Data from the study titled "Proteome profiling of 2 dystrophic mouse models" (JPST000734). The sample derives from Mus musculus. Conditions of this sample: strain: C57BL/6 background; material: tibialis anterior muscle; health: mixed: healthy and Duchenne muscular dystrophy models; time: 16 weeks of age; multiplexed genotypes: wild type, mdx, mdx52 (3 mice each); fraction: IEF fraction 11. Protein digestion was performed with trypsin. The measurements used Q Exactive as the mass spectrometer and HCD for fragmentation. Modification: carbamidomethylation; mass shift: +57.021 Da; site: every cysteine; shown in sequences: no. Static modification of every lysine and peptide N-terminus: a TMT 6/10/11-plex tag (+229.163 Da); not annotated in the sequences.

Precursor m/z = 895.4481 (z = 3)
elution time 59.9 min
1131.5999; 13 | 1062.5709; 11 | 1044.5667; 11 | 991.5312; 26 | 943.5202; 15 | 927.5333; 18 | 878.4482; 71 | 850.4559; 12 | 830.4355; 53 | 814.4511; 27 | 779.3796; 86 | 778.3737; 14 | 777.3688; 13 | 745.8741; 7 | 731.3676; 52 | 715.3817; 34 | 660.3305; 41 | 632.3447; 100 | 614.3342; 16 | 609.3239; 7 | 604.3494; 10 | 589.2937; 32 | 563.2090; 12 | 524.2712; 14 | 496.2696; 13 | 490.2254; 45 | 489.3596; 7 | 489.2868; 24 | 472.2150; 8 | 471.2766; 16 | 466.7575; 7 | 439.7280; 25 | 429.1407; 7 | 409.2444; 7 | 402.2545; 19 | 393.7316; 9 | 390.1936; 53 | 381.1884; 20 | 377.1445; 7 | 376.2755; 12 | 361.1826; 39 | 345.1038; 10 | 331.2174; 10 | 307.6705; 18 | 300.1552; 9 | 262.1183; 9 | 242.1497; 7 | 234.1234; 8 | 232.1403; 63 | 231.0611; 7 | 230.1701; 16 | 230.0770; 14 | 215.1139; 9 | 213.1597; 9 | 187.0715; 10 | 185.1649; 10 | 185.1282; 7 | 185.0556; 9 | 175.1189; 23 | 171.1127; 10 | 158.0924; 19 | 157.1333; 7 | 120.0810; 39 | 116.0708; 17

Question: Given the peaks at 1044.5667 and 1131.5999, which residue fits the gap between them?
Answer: The step is 87.0332; serine (S) has residue mass 87.0320 and matches it.

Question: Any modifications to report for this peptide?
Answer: Yes, modified as follows: methylation on E4 and oxidation on M5.

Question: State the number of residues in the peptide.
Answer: Residues: 23.

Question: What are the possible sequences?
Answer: TASE[Methyl]M[Oxidation]VLADDNFSTIVAAVEEGR
Conf.: fairly high, 90%

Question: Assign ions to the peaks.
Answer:
y1+	175.1189
y2+	232.1403
y3+	361.1826
y4+	490.2254
y5+	589.2937
y6+	660.3305
y7+	731.3676
y8+	830.4355
y9+	943.5202
y10+	1044.5667
y11+	1131.5999
b1+	331.2174
b2+	402.2545
b3+	489.2868
b4+	632.3447
b5+	779.3796
b6+	878.4482
b7+	991.5312
b8+	1062.5709
y1-NH3+	158.0924
y2-NH3+	215.1139
y4-H2O+	472.2150
b3-H2O+	471.2766
b4-H2O+	614.3342
b5-CH4SO+	715.3817
b6-CH4SO+	814.4511
b7-CH4SO+	927.5333
a4+	604.3494
a6+	850.4559
int LA-CO	157.1333
int VA	171.1127
int LA	185.1282
int VL-CO	185.1649
int AD	187.0715
int VL	213.1597
int DN	230.0770
int DD	231.0611
int NF-CO	234.1234
int VAA	242.1497
int NF	262.1183
int LAD	300.1552
int DDN	345.1038
int DNF	377.1445
imm(F)	120.0810
whole tag	230.1701

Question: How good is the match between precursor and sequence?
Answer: That is an error of +0.4 ppm, since the calculated m/z is 895.4477.

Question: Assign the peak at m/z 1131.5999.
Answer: m/z 1131.5999 represents y11+, namely the last 11 residues (STIVAAVEEGR), charge 1+.

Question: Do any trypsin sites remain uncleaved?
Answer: No missed cleavages.